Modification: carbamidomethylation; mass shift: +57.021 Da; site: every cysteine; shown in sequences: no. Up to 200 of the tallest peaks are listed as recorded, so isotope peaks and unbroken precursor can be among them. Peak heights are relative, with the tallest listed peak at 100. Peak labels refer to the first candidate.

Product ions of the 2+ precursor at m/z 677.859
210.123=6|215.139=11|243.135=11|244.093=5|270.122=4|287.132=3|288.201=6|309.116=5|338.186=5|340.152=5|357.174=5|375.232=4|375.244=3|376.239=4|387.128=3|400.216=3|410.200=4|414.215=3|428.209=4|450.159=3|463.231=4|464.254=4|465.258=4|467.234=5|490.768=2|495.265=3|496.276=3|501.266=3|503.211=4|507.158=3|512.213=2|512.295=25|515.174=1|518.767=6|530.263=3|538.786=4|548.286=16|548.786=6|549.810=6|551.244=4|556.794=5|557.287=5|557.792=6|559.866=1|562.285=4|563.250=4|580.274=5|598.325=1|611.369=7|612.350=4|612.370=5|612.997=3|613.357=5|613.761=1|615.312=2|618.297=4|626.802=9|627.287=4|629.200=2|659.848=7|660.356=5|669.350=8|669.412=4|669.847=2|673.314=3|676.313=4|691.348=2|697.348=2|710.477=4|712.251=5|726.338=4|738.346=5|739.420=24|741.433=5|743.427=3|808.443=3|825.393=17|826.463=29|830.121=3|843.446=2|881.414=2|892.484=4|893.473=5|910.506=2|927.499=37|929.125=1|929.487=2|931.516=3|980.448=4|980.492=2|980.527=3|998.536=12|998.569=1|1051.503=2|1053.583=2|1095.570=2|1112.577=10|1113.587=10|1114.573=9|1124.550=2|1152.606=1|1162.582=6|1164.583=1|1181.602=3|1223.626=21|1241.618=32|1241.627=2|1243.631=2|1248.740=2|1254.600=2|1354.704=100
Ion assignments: a2 215.14 | b2 243.14 | internal EN 244.09 | internal NAT 287.13 | y2 288.20 | b3-NH3 340.15 | b3 357.17 | y3 375.23 | a4 400.22 | b4-H2O 410.20 | b4 428.21 | y8^2 464.25 | y9-H2O^2 490.77 | y4-NH3 495.27 | y4 512.30 | y10-NH3^2 548.29 | y10-NH3^2 iso1 548.79 | y10^2 556.79 | y5 611.37 | y5 iso1 612.37 | parent-NH3^2 669.35 | parent-NH3^2 iso1 669.85 | b7-H2O 726.34 | y6 739.42 | y7-H2O 808.44 | b8-H2O 825.39 | y7 826.46 | y8 927.50 | b9 980.49 | y9-H2O 980.53 | y9 998.54 | y10-NH3 1095.57 | y10 1112.58 | y10 iso1 1113.59 | b11-H2O 1162.58 | y11-H2O 1223.63 | y11 1241.63 | parent 1354.70
Plausible peptides:
#1 LENATSQVHSLR (prob. 99%)
PTMs: none
Monoisotopic mass: 1353.7001 Da
Matched intensity: 60%
Backbone bonds with an ion: 10 of 11
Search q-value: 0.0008
Source protein: Outer membrane receptor proteins, mostly Fe transport (SAMN05444388_101457, A0A1M5GKQ4)
Peptide ends: one end was not made by the enzyme
Order taken from the database: L11-R12

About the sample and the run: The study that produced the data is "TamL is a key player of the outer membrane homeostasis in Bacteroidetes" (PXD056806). Organism(s): Flavobacterium johnsoniae. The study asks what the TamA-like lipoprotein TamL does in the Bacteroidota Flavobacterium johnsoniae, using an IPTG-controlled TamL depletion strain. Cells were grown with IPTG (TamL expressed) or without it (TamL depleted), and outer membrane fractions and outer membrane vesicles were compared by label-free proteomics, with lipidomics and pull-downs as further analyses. Sample conditions: medium: CYE medium. Cleavage enzyme: trypsin. Which instrument? timsTOF Pro.